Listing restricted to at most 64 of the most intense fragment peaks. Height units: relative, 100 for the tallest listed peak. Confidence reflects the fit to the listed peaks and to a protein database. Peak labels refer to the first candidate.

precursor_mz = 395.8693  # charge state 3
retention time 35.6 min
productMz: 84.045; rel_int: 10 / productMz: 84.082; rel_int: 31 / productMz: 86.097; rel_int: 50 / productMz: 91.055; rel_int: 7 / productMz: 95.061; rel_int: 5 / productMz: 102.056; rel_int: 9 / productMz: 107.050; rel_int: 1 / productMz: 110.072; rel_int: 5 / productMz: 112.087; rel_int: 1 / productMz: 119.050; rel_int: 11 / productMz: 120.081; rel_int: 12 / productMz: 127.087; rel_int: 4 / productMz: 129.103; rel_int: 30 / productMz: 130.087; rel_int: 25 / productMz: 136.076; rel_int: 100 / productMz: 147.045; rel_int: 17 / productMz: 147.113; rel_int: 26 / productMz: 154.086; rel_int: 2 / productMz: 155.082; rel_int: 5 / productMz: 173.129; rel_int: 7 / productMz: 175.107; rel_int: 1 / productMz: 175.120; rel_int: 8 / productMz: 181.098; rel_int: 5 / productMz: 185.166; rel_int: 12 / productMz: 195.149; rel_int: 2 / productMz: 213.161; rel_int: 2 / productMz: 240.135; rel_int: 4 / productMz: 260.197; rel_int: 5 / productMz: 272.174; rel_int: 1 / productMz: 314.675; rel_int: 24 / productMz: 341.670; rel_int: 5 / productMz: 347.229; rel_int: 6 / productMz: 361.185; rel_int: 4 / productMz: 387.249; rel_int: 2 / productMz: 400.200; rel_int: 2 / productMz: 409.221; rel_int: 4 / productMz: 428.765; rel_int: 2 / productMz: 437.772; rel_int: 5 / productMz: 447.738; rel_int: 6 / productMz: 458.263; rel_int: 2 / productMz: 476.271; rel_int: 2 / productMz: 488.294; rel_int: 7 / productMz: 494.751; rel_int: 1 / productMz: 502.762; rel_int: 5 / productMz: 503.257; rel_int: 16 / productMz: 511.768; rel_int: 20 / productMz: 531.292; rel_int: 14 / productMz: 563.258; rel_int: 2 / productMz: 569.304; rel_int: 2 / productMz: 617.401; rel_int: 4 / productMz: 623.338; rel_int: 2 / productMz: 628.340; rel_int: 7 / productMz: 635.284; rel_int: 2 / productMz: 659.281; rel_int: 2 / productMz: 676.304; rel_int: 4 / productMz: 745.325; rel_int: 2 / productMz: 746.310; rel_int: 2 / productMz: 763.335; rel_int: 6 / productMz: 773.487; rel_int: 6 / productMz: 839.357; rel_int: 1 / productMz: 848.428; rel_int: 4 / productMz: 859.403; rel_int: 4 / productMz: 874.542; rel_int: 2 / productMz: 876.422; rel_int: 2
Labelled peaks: 136.08 is immonium Y | 86.10 is immonium L/I | 84.08 is immonium K-NH3 | 129.10 is y1-H2O | 147.11 is y1 | 130.09 is y1-NH3 | 511.77 is y8++ | 503.26 is y8-NH3++ | 120.08 is immonium F | 84.05 is immonium E-H2O | 102.06 is immonium E | 347.23 is y3 | 447.74 is y7++ | 502.76 is y8-H2O++ | 260.20 is y2 | 476.27 is y4 | 563.26 is b4 | 458.26 is y4-H2O | 623.34 is y5 | 112.09 is immonium R-NH3
Suggested sequence: YQRDFESLK, 99%
Chemical formula: C53H80N14O17 | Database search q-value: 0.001 | Species: Mus musculus | Observed mass: 1184.586 Da | Residues whose order the peaks leave open: R3-D4

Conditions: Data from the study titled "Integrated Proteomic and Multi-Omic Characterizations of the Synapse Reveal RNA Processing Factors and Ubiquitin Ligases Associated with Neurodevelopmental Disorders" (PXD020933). Species listed for the study: Homo sapiens and Mus musculus. Sample details: material: cortex; genotype: wild type; treatment: immunoprecipitation with anti-CUL3; time: adult; extract: immunoprecipitate. Digest: trypsin. MS2 spectra: HCD, acquired on Q Exactive.